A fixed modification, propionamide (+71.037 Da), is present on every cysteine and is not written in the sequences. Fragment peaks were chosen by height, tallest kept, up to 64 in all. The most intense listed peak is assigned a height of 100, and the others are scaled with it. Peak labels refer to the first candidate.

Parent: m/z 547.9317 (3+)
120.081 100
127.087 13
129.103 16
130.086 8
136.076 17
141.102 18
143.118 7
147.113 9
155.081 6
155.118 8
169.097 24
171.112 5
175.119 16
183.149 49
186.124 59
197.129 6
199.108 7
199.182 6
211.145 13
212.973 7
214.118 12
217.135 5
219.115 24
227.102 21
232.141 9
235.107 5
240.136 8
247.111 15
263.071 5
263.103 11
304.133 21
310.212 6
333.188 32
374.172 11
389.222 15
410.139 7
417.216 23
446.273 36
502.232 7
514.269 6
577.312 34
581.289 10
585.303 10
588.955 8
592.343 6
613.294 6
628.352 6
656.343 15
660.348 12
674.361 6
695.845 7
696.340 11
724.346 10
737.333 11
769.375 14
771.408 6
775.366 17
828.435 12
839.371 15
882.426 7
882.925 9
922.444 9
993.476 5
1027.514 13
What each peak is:
mz,ion
175.119,y1
232.141,y2
333.188,y3
446.273,y4
577.312,y5
724.346,y6
839.371,y7
613.294,y11++
247.111,b2
304.133,b3
417.216,b4
514.269,b5
585.303,b6
656.343,b7
660.348,y6-CH4SO
922.444,y8-CH4SO
993.476,y9-CH4SO
581.289,y11-CH4SO++
240.136,b3-CH4SO
592.343,b7-CH4SO
219.115,a2
389.222,a4
628.352,a7
410.139,internal FDM[Oxidation]
502.232,internal PAAFD
120.081,immonium F
Candidates:
#1 M[Oxidation]VGIPAAFDM[Oxidation]MLTGR: 0.95
Formula: C70H116N18O21S3
Monoisotopic mass: 1640.7725 Da
Intensity explained: 49%
Source protein: enoyl-CoA hydratase (HADHA, A0A3Q1NDR1)
Protein positions: 199-213
Species: Bos taurus
Observed mass: 1640.773 Da
Order taken from the database: M1-V2

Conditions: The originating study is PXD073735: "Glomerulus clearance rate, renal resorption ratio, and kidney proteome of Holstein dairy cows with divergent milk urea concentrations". The sample was prepared from Bos taurus. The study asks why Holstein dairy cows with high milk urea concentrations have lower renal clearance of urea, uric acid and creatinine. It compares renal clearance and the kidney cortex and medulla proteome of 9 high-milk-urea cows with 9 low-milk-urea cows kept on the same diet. Recorded for this sample: strain: German Holstein; material: kidney cortex and medulla; medium: total mixed ration, 15% crude protein. The proteins underwent trypsin digestion. Acquisition instrument: Q Exactive HF.